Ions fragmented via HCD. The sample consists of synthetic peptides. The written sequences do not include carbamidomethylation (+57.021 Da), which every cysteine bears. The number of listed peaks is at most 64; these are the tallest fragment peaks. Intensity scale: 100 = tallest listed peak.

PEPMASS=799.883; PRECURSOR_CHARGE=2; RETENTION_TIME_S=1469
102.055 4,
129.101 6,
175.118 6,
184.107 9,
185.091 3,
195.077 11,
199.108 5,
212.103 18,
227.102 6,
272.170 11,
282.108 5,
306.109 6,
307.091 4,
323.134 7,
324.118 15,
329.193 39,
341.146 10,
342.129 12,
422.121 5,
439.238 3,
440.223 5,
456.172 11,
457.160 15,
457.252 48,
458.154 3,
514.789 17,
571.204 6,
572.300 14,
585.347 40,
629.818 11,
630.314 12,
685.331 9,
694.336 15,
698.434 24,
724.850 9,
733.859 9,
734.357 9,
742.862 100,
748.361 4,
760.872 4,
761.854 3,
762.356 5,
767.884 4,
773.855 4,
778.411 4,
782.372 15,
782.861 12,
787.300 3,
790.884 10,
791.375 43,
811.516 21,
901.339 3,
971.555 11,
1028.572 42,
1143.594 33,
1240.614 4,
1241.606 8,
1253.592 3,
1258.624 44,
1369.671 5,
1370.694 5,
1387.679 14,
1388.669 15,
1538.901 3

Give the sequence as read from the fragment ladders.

Precursor at m/z 799.883 and 2+, hence neutral mass 1597.751 Da.

y ladder, starting at 19.018 for water plus a proton, read from the C-terminus:
y1 175.118: +156.100 = R
y2 272.170: +97.052 = P
y3 329.193: +57.023 = G
y4 457.252: +128.059 = Q
y5 585.347: +128.095 = K
y6 698.434: +113.087 = L/I
y7 811.516: +113.082 = L/I
y8 971.555: +160.039 = C(+57.02)
y9 1028.572: +57.017 = G
y10 1143.594: +115.022 = D
y11 1258.624: +115.030 = D
y12 1387.679: +129.055 = E
Step from the final y ion to the whole peptide (MH+): 211.08 = a gap, perhaps N + P

b series from the N-terminal end, starting value H+ (1.007):
b2 212.103: +211.096 = a gap, perhaps N + P
b3 341.146: +129.043 = E
b4 456.172: +115.026 = D
b5 571.204: +115.032 = D
b ion 901.339: +330.135 = an unresolved gap

The steps fix <gap 211.096>EDDGCLLKQGPR, where a mass stands for residues that they leave open. Leu and Ile weigh the same, so both are written L.

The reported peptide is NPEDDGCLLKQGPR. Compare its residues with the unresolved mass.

211.096 Da is NP, whose residues add up to 211.096.
Whole peptide: calculated 1597.752 Da, measured 1597.751.

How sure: high, 99%
Peak assignments:
m/z 102.055: imm(E)
m/z 175.118: y1
m/z 184.107: a2
m/z 195.077: b2-NH3
m/z 199.108: int. PE-CO
m/z 212.103: b2
m/z 227.102: int. PE
m/z 272.170: y2
m/z 323.134: b3-H2O
m/z 324.118: b3-NH3
m/z 329.193: y3
m/z 341.146: b3
m/z 342.129: int. PED
m/z 440.223: y4-NH3
m/z 456.172: b4
m/z 457.160: int. PEDD
m/z 457.252: y4
m/z 514.789: y9++
m/z 571.204: b5
m/z 572.300: y10++
m/z 585.347: y5
m/z 629.818: y11++
m/z 630.314: y11++ 13C
m/z 685.331: y12-H2O++
m/z 694.336: y12++
m/z 698.434: y6
m/z 733.859: y13-H2O++
m/z 734.357: y13-NH3++
m/z 742.862: y13++
m/z 790.884: precursor-H2O++
m/z 791.375: precursor-NH3++
m/z 811.516: y7
m/z 901.339: b8
m/z 971.555: y8
m/z 1028.572: y9
m/z 1143.594: y10
m/z 1240.614: y11-H2O
m/z 1241.606: y11-NH3
m/z 1258.624: y11
m/z 1369.671: y12-H2O
m/z 1387.679: y12